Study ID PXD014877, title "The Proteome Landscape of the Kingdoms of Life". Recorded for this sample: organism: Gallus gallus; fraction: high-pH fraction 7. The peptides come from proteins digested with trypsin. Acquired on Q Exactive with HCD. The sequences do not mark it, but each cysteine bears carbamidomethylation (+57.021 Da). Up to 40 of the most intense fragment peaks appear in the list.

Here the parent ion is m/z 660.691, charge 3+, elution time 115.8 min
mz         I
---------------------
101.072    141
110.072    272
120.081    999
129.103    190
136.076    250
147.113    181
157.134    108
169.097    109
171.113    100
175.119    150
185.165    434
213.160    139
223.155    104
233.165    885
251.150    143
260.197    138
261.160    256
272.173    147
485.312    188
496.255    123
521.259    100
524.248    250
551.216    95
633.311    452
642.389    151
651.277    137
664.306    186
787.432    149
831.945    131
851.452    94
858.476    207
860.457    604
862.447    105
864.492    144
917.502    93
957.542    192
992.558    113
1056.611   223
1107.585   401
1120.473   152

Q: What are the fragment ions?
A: y(1) = 147.113; y(2) = 260.197; y(4) = 485.312; y(7) = 787.432; y(8) = 858.476; y(9) = 957.542; y(10) = 1056.611; y(16) 2+ = 831.945; y(17) 2+ = 860.457; b(2) = 261.160; y(1)-H2O = 129.103; y(17)-H2O 2+ = 851.452; a(2) = 233.165; LG internal = 171.113; IV-CO internal = 185.165; IV internal = 213.160; HI-CO internal = 223.155; HI internal = 251.150; Imm-Q = 101.072; Imm-H = 110.072; Imm-F = 120.081

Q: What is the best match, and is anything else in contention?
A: FLGPGDSHIVVATNSPQLK (prob. 99%)

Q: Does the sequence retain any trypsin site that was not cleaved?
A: Zero missed sites.

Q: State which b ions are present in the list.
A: b2.